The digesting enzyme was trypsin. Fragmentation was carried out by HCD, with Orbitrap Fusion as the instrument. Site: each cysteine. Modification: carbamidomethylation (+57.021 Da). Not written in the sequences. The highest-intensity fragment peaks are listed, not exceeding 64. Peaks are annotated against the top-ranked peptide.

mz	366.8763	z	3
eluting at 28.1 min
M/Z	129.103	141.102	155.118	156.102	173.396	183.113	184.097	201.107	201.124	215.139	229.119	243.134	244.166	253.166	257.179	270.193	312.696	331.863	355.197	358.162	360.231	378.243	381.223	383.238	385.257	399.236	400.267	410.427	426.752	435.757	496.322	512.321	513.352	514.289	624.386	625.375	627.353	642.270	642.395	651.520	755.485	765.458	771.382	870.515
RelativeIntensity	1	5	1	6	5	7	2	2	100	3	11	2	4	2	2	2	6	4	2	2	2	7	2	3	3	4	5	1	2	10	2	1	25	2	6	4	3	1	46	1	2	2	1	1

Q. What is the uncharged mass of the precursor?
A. Neutral mass = 3 × (m/z − 1.00728) = 1097.607 Da.

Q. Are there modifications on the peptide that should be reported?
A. No reportable modification.

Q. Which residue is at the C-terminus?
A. It is lysine (K).

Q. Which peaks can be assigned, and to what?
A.
244.166  y2 +PK
400.267  y3 +R
513.352  y4 +L
257.179  y4^2
642.395  y5 +E
755.485  y6 +L
378.243  y6^2
435.757  y7^2 +D
229.119  b2 +DI
129.103  y1-18
383.238  y3-17
496.322  y4-17
624.386  y5-18
312.696  y5-18^2
426.752  y7-18^2
201.124  a2
215.139  int(LE-28)
243.134  int(LE)
270.193  int(LR)
358.162  int(DLE)
381.223  int(ELR-18)
399.236  int(ELR)
512.321  int(LELR)

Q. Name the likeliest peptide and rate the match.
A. DIDLELRPK
Reliability: 0.99

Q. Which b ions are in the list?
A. b2.

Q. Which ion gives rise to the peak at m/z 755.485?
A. The ion observed at m/z 755.485 is y6. It represents the last 6 residues (LELRPK), charge 1+.

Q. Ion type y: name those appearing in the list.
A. y2, y3, y4, y5, y6 and y7.

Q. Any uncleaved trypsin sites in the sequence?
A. No site was missed.